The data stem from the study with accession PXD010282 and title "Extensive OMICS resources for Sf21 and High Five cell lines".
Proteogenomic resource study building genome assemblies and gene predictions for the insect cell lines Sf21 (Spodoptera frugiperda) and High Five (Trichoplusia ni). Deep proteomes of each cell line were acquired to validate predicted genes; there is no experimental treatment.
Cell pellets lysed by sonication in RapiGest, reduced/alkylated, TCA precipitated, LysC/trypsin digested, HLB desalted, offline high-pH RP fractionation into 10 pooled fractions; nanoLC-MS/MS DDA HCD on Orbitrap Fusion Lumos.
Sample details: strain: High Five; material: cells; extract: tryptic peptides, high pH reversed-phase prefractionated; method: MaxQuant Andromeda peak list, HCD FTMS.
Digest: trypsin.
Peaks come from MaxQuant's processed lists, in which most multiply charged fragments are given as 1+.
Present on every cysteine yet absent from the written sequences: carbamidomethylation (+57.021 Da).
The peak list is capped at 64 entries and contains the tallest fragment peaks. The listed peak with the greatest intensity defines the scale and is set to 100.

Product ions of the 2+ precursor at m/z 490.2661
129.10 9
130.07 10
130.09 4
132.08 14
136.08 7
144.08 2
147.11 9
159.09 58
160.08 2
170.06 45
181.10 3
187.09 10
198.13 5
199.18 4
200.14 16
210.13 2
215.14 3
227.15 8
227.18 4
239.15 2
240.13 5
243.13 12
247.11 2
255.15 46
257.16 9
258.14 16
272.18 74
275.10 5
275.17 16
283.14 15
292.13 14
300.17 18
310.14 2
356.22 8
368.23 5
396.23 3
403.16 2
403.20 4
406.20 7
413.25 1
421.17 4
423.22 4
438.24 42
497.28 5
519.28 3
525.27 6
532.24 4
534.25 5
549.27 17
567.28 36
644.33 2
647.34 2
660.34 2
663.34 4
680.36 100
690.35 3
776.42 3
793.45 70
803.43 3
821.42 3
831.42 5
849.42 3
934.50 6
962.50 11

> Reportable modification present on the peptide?
No modifications to list.

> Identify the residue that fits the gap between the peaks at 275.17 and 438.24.
The peaks are 163.07 apart, matching tyrosine (Y) with residue mass 163.06.

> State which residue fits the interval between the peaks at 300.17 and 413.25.
Taking the difference yields 113.08, in agreement with leucine or isoleucine (L/I), residue mass 113.08.

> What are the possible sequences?
* WLIEYQK | 0.99

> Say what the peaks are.
y1+ 147.11; y2+ 275.17; y3+ 438.24; y4+ 567.28; y5+ 680.36; y6+ 793.45; b2+ 300.17; b3+ 413.25; y1-H2O+ 129.10; y1-NH3+ 130.09; y2-H2O+ 257.16; y2-NH3+ 258.14; y4-H2O+ 549.27; y5-NH3+ 663.34; y6-NH3+ 776.42; a2+ 272.18; int LI-CO 199.18; int IE-CO 215.14; int LI 227.18; int IE 243.13; int YQ 292.13; int LIE 356.22; int IEY 406.20; int EYQ 421.17; int LIEY 519.28; int IEYQ 534.25; imm Y 136.08; imm W 159.09

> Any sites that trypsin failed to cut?
It has none.

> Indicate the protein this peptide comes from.
Adenylyl cyclase-associated protein (LOC118271515, A0A9R0D7G0, Spodoptera frugiperda), residues 611 to 617 (other genes whose proteins hold it: 1).

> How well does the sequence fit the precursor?
Expected m/z 490.2660; deviation +0.2 ppm.

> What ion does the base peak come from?
m/z 680.36 represents y5+, namely the last 5 residues (IEYQK), charge 1+.